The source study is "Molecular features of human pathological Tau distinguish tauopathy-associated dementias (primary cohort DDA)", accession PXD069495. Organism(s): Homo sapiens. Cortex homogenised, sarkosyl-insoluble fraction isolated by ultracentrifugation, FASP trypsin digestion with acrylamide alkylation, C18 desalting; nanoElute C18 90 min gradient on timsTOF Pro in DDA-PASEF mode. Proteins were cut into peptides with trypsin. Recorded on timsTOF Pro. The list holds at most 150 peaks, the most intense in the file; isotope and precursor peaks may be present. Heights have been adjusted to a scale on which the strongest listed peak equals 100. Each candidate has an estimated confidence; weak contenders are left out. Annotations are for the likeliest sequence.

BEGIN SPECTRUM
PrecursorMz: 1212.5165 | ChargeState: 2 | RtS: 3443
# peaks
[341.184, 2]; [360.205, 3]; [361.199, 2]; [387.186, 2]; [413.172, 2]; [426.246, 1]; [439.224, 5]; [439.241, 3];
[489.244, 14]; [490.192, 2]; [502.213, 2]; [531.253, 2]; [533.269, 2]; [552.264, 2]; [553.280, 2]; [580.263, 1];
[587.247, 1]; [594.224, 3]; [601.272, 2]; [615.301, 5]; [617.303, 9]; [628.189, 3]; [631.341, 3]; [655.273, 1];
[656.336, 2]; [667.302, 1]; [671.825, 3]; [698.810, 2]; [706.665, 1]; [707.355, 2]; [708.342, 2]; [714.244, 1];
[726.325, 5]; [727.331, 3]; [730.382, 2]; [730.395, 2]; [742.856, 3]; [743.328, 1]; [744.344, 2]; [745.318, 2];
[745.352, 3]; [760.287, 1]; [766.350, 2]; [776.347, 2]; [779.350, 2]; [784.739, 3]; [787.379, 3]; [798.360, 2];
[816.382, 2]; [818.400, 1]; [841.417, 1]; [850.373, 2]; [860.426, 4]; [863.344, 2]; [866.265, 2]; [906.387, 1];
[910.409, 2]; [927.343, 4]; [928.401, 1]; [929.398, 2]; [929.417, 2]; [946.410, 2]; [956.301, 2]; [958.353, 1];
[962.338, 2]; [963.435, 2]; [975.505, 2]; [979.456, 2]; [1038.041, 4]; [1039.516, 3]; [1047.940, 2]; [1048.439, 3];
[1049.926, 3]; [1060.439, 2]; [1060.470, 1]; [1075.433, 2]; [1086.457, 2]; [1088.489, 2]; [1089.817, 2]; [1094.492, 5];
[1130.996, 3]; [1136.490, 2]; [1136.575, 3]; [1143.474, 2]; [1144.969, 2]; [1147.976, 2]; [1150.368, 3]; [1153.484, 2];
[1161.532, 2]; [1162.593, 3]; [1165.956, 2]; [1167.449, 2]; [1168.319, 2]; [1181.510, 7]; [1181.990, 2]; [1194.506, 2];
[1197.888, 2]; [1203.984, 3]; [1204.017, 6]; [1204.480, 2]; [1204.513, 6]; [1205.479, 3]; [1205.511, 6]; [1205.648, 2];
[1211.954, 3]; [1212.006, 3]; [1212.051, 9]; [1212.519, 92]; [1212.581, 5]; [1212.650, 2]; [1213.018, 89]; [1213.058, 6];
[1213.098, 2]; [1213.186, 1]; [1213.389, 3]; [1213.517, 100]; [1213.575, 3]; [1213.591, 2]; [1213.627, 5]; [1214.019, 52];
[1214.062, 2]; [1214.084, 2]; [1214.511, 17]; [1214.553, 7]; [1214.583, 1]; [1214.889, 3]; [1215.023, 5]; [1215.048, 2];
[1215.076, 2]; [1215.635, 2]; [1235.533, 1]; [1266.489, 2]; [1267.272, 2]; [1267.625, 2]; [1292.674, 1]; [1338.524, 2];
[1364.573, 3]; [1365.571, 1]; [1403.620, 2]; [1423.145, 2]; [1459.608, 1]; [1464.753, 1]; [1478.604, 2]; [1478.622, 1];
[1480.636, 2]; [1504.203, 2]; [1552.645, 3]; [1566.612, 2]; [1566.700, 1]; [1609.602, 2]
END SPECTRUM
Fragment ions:
360.205,y3
387.186,b4
489.244,y4
502.213,b5
615.301,b6
617.303,y5
726.325,b7-H2O
727.331,b7-H2O isotope
730.382,y6
744.344,b7
841.417,y7-H2O
928.401,b9-H2O
946.410,b9
1047.940,y18++
1048.439,y18++ isotope
1060.470,b10
1088.489,y9
1147.976,y20++
1204.017,parent-NH3++
1204.513,parent-NH3++ isotope
1212.519,parent++
1213.018,parent++ isotope
1235.533,y10
1364.573,y11
1365.571,y11 isotope
1478.622,y12
Proposed peptides:
1) ETVGDLEAMNEM(+15.99)NDELQENAR	good
2) ETVGDLEAM(+15.99)NEMNDELQENAR	speculative
Localization is not certain.
Molecular formula: C95H154N28O42S2
Theoretical neutral mass: 2423.0217 Da
Bond coverage: 14 of 20
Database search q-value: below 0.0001
Observed mass: 2423.018 Da
Order not shown by the fragments: T2-V3, A8-M9, N13-E15, N19-R21